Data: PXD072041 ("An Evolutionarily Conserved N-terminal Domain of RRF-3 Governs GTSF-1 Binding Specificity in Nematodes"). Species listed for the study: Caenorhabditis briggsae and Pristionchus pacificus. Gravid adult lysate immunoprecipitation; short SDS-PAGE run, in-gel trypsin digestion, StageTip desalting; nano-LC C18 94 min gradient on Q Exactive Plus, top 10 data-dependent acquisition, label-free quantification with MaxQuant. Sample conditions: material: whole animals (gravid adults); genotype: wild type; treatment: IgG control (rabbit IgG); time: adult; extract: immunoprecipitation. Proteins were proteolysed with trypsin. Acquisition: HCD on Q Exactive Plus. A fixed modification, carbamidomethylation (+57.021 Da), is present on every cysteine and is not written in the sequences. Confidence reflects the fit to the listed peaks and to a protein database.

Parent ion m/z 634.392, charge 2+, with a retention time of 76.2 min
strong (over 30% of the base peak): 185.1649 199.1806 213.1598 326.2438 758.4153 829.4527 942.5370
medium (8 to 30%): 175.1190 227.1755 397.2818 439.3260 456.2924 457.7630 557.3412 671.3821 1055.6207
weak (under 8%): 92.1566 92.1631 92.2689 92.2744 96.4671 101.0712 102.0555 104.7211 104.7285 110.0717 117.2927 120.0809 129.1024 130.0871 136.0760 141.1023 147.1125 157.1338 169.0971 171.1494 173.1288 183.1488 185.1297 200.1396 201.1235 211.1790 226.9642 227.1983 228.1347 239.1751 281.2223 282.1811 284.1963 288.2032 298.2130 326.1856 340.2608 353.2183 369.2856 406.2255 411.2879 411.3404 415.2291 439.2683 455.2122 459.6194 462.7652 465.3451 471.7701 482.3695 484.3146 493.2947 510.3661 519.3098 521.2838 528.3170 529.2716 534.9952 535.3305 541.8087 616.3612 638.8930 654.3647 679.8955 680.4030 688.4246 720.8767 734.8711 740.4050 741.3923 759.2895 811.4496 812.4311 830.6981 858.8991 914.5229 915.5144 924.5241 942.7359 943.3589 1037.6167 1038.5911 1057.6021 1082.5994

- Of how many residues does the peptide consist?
  Length: 12 residues.

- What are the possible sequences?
  LVIIASNTPALR
Posterior probability: 99%
Also possible: none found

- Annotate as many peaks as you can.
  internal PA-CO: 141.1023
internal IA-CO: 157.1338
internal PA: 169.0971
y1: 175.1190
internal IA: 185.1297
a2: 185.1649
internal II-CO: 199.1806
b2: 213.1598
internal II: 227.1755
internal PAL: 282.1811
y2: 288.2032
internal IIA: 298.2130
b3: 326.2438
internal VIIA: 397.2818
y8-H2O++: 406.2255
y8++: 415.2291
y4-NH3: 439.2683
b4: 439.3260
y4: 456.2924
y9-H2O++: 462.7652
y9++: 471.7701
a5: 482.3695
b5: 510.3661
y10-H2O++: 519.3098
y10++: 528.3170
y5: 557.3412
y6: 671.3821
y7-H2O: 740.4050
y7-NH3: 741.3923
y7: 758.4153
y8-H2O: 811.4496
y8-NH3: 812.4311
y8: 829.4527
y9-H2O: 924.5241
y9: 942.5370
y10-H2O: 1037.6167
y10-NH3: 1038.5911
y10: 1055.6207

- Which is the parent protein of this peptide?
  Large ribosomal subunit protein eL30 (WBGene00116880, A0A2A6CZV4, Pristionchus pacificus), residues 45 to 56; the same sequence is also encoded elsewhere (other genes: 1).

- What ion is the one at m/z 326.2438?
  The peak at m/z 326.2438 is b3: the first 3 residues (LVI), charge 1+.

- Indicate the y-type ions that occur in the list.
  y1, y2, y4, y5, y6, y7, y8, y9 and y10.